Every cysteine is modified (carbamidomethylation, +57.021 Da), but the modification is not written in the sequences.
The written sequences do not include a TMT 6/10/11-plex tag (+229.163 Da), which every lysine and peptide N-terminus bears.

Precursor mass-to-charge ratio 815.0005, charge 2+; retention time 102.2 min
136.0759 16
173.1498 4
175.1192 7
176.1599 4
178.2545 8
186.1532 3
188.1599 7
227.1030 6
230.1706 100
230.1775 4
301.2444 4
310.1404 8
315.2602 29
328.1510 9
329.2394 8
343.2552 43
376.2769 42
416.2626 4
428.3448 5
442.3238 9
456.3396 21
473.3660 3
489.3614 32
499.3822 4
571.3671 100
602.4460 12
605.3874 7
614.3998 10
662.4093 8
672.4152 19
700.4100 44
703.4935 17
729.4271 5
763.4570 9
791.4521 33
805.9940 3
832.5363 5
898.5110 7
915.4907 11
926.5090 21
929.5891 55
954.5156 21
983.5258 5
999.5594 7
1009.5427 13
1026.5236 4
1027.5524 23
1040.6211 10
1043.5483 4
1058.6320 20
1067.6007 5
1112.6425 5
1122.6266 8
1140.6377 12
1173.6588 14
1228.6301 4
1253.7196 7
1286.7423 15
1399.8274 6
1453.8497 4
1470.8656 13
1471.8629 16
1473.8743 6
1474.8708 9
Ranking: {"LLDEPETILK": "99%"}
Mods: only the fixed ones; Molecular formula: C69[13C]8H131N13[15N]2O22; Calculated monoisotopic mass: 1627.9802 Da; Precursor error: +3.8 ppm; Bond coverage: 9 of 9; From protein: Tryptophan--tRNA ligase (trpS, B8FS34); Protein's organism: Desulfitobacterium hafniense; Neutral mass: 1627.986 Da; Order not fixed by the main ion series: none
Fragment ions: 227.1030 [internal EP], 230.1706 [cleaved tag], 310.1404 [internal PET-H2O], 315.2602 [a1], 328.1510 [internal PET], 343.2552 [b1], 376.2769 [y1], 428.3448 [a2], 456.3396 [b2], 489.3614 [y2], 571.3671 [b3], 602.4460 [y3], 672.4152 [a4], 700.4100 [b4], 703.4935 [y4], 805.9940 [p-H2O^2], 832.5363 [y5], 898.5110 [a6], 926.5090 [b6], 929.5891 [y6], 999.5594 [a7], 1009.5427 [b7-H2O], 1027.5524 [b7], 1040.6211 [y7-H2O], 1058.6320 [y7], 1112.6425 [a8], 1122.6266 [b8-H2O], 1140.6377 [b8], 1173.6588 [y8], 1253.7196 [b9], 1286.7423 [y9]

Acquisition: Derived from Desulfitobacterium hafniense DCB-2. Recorded for this sample: strain: DCB-2; material: cells; extract: OFF-Gel peptide fraction; fraction: 01. Cleaved with trypsin. Note that the data were acquired on Orbitrap Fusion Lumos with HCD fragmentation.